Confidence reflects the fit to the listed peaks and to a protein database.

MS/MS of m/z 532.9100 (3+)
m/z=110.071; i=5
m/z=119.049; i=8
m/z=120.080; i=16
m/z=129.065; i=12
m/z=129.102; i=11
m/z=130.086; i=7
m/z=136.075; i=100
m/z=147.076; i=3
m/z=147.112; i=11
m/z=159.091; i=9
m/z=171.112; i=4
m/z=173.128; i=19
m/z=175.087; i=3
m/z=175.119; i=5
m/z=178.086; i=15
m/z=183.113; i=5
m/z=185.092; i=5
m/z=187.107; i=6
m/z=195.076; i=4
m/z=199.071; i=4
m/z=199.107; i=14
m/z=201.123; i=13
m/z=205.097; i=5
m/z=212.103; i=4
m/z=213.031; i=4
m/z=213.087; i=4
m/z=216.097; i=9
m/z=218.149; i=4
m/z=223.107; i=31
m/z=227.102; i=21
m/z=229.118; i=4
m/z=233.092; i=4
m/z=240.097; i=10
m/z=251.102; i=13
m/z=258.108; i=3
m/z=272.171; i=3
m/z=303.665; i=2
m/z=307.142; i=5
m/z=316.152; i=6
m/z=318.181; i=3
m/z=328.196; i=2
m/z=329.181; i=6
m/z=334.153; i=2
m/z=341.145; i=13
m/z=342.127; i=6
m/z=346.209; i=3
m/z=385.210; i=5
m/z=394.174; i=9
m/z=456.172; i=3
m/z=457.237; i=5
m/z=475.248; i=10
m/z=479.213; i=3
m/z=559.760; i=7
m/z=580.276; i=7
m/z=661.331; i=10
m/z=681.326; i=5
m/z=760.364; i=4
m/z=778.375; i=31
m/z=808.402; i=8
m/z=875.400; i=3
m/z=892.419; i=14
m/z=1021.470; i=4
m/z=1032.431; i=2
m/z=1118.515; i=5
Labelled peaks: 136.075 (Y immonium), 778.375 (y6), 223.107 (a2), 227.102 (int. PE), 173.128 (int. SL-CO), 892.419 (y7), 199.107 (int. PT), 341.145 (int. PEN), 251.102 (b2), 201.123 (int. SL), 147.112 (y1), 129.102 (y1-H2O), 394.174 (y3), 559.760 (y9^2), 580.276 (y4), 130.086 (y1-NH3), 342.127 (int. DPE), 316.152 (int. SLD), 1118.515 (y9), 307.142 (y2), 183.113 (int. SL-H2O), 681.326 (y5), 185.092 (int. DP-CO), 385.210 (int. PTK[Carboxymethyl]), 213.087 (int. DP), 233.092 (b2-H2O), 229.118 (int. LD), 212.103 (int. NP), 171.112 (int. PT-CO), 1021.470 (y8), 760.364 (y6-H2O), 875.400 (y7-NH3), 456.172 (int. DPEN), 479.213 (b4)
Suggested sequence: YSLDPENPTK[Carboxymethyl]SC[Carbamidomethyl]K, more likely than not
Observed mass: 1595.708 Da

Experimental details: The study covers Caenorhabditis elegans and Homo sapiens. Protein cleavage by trypsin. Acquisition: HCD on Q Exactive HF.